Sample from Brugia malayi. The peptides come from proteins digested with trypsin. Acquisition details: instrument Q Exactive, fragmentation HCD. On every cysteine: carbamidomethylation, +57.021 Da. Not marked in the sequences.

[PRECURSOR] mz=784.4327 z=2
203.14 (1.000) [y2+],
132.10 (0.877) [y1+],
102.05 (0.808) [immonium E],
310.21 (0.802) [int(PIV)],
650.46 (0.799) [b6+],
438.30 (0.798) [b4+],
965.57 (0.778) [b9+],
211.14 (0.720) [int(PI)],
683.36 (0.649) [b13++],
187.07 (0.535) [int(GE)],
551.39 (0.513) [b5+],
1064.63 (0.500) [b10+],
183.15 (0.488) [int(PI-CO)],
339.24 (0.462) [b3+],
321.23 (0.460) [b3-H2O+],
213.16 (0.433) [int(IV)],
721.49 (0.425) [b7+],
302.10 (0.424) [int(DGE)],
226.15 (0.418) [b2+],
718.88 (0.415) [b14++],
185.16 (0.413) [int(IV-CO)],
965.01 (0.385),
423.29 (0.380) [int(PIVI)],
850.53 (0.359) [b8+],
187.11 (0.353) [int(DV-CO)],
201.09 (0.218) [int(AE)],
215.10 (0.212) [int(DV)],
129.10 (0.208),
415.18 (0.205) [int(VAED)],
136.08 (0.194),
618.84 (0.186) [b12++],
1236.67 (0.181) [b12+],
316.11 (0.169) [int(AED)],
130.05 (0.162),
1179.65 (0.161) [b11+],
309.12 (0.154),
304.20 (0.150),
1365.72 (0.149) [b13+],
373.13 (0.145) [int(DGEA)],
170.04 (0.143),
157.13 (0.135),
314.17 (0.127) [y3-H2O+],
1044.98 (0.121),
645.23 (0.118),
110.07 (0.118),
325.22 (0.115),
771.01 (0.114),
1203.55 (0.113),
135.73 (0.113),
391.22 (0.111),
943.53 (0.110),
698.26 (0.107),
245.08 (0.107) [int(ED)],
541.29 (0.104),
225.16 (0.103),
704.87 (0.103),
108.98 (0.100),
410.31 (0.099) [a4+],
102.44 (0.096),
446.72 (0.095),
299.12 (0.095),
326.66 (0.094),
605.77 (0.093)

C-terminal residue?
L/I, leucine or isoleucine.

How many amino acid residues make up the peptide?
Number of residues: 15.

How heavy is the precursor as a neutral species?
Applying (m/z − 1.00728) × 2 yields 1566.851 Da.

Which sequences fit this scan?
KPIVIVAEDVDGEAL (0.99)

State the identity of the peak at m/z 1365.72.
m/z 1365.72 = b13+; the first 13 residues (KPIVIVAEDVDGE), charge 1+.